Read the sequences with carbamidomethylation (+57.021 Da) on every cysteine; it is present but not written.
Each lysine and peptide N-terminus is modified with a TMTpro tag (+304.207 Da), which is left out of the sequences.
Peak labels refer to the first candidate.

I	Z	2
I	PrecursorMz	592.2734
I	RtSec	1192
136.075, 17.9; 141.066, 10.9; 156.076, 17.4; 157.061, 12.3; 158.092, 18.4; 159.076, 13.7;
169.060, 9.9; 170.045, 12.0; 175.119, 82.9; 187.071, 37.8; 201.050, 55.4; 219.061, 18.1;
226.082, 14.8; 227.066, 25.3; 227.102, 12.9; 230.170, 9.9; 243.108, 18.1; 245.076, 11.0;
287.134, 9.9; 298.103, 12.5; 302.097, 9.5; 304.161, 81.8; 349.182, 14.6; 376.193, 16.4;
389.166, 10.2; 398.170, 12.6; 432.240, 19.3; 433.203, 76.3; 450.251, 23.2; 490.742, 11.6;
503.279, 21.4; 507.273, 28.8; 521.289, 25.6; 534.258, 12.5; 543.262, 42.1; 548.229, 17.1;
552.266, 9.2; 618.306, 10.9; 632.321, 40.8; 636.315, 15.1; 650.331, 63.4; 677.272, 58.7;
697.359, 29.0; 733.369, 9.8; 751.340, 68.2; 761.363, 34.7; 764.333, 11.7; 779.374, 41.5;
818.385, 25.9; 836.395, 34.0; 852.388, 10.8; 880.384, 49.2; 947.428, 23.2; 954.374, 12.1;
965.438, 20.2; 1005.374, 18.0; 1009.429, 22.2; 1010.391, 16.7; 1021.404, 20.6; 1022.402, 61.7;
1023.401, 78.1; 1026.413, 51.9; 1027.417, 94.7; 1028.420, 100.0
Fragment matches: 175.119 is y1 +R | 304.161 is y2 +E | 433.203 is y3 +E | 548.229 is y4 +D | 677.272 is y5 +E | 507.273 is b2 +SD | 636.315 is b3 +E | 751.340 is b4 +D | 880.384 is b5 +E | 1009.429 is b6 +E | 158.092 is y1-NH3 | 287.134 is y2-NH3 | 618.306 is b3-H2O | 852.388 is a5
First choice: SDEDEER (prob. 98%)
Theoretical neutral mass: 1182.5325 Da; Mass error: -0.2 ppm; Backbone bonds with an ion: 5 of 6; Source protein: Peptidyl-prolyl cis-trans isomerase FKBP10 (FKBP10, Q96AY3); Protein positions: 571-577; Measured neutral mass: 1182.532 Da

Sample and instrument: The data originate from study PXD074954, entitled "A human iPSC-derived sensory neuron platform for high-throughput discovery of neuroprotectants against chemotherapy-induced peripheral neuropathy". Sample origin: Homo sapiens. Sample details: run type: fraction series; extract: Fe-NTA phosphopeptide enrichment; fraction: 5. Cleaved with trypsin. These are HCD spectra acquired on Orbitrap Ascend.